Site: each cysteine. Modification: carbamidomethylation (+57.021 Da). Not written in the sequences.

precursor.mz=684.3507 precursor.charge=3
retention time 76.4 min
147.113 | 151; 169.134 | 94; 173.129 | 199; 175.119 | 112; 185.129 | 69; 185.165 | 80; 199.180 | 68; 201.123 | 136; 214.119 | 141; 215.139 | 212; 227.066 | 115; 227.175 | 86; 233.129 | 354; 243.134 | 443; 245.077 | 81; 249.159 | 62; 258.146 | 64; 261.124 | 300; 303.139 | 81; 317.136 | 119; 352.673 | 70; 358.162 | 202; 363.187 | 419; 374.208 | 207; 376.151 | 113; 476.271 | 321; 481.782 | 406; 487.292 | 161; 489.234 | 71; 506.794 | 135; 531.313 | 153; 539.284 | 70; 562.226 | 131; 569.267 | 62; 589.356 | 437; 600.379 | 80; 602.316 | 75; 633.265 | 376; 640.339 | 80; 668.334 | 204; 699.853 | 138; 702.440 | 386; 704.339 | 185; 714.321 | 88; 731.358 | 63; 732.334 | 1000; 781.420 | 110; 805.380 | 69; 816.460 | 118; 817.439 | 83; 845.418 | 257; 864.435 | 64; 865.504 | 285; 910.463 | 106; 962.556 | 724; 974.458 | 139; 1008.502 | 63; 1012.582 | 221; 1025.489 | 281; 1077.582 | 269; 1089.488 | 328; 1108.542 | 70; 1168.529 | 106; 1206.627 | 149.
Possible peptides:
  ERM[Oxidation]EAVLEDPYILISEK (0.99)
Modified residues: oxidation on M3
Error: +0.5 ppm
Explained intensity: 82%
Bonds covered: 12 of 16
Protein: Chaperonin GroEL 1 (groEL1, Q1D3Y5)
Protein's organism: Myxococcus xanthus
Observed mass: 2050.030 Da
Order taken from the database: E1-E4, S15-E16
Assigned peaks: 147.113 is y1+ | 363.187 is y3+ | 476.271 is y4+ | 589.356 is y5+ | 702.440 is y6+ | 865.504 is y7+ | 962.556 is y8+ | 481.782 is y8++ | 1077.582 is y9+ | 1206.627 is y10+ | 562.226 is b4+ | 633.265 is b5+ | 317.136 is b5++ | 732.334 is b6+ | 845.418 is b7+ | 974.458 is b8+ | 1089.488 is b9+ | 258.146 is y2-H2O+ | 569.267 is b5-CH4SO+ | 668.334 is b6-CH4SO+ | 714.321 is b6-H2O+ | 781.420 is b7-CH4SO+ | 910.463 is b8-CH4SO+ | 1025.489 is b9-CH4SO+ | 1168.529 is b10-H2O+ | 704.339 is a6+ | 173.129 is internal IS-CO | 199.180 is internal IL-CO | 201.123 is internal IS | 215.139 is internal LE-CO | 227.066 is internal ED-H2O | 227.175 is internal IL | 233.129 is internal PY-CO | 243.134 is internal LE | 245.077 is internal ED | 261.124 is internal PY | 358.162 is internal LED | 374.208 is internal PYI | 376.151 is internal DPY | 487.292 is internal PYIL | 489.234 is internal DPYI | 600.379 is internal PYILI

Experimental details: The sample material stems from Myxococcus xanthus DK 1622. Experimental condition: strain: DK1622 derivative. Digestion of the proteins employed trypsin. The instrument was Q Exactive.